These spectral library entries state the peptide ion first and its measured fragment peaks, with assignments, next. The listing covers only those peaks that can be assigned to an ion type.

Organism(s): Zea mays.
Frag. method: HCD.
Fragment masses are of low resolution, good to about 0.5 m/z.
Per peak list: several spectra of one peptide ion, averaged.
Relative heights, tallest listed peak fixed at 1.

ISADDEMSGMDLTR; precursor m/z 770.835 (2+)
173.14/0.252 "a(2)"|183.12/0.333 "b(2)-H2O"
276.26/0.073 "y(2)"|369.36/0.028 "b(4)-H2O"
372.28/0.030 "y(3)-NH3"|387.28/0.057 "b(4)"
389.28/0.371 "y(3)"|504.36/0.183 "y(4)"
617.37/0.024 "y(5)-H2O"|692.43/0.480 "y(6)"
779.49/1.000 "y(7)"|780.48/0.249 "y(7) 13C"
910.50/0.771 "y(8)"|911.48/0.221 "y(8) 13C"
1021.49/0.124 "y(9)-H2O"|1039.54/0.396 "y(9)"
1040.56/0.120 "y(9) 13C"|1136.56/0.039 "y(10)-H2O"
1154.55/0.345 "y(10)"|1155.53/0.151 "y(10) 13C"
1252.61/0.030 "y(11)-NH3"|1269.57/0.370 "y(11)"
1270.59/0.164 "y(11) 13C"|1340.61/0.304 "y(12)"
1341.61/0.196 "y(12) 13C"|1427.67/0.252 "y(13)"
1428.67/0.143 "y(13) 13C"
Estimated confidence: 99%